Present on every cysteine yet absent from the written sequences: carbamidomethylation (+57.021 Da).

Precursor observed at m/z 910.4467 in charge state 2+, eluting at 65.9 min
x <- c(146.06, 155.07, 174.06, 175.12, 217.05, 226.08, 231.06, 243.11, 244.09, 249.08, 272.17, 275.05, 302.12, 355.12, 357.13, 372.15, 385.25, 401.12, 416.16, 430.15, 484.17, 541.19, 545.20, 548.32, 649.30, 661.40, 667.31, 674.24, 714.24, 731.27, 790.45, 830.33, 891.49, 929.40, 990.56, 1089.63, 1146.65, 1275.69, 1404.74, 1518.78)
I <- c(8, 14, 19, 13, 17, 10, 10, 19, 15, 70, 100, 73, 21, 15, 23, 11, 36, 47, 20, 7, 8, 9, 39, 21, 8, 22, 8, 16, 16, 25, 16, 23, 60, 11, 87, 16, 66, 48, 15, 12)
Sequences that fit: {"[+42.0106]-MQNEEGVVTELYIPR": 0.99}
Monoisotopic mass: 1818.8822 Da
Explained intensity: 72%
Bond coverage: 14 of 14
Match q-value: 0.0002
Assignments: y2 272.17, y8 990.56, y10 1146.65, y7 891.49, y11 1275.69, b4 545.20, y3 385.25, b6 731.27, b7 830.33, y5 661.40, y4 548.32, b2 302.12, b3 416.16, internal QN 243.11, b1 174.06, b5 674.24, y9 1089.63, y6 790.45, b6-NH3 714.24, internal NE 244.09, y12 1404.74, y1 175.12, y13 1518.78, internal QNE 372.15, b8 929.40, internal NE-H2O 226.08, a1 146.06, internal NEEG 430.15

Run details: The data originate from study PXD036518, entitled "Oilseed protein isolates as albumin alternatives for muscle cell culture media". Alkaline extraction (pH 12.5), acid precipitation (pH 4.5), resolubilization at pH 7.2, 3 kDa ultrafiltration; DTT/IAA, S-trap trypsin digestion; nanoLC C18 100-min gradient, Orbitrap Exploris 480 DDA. The digesting enzyme was trypsin. Acquired on Orbitrap Exploris 480 with HCD.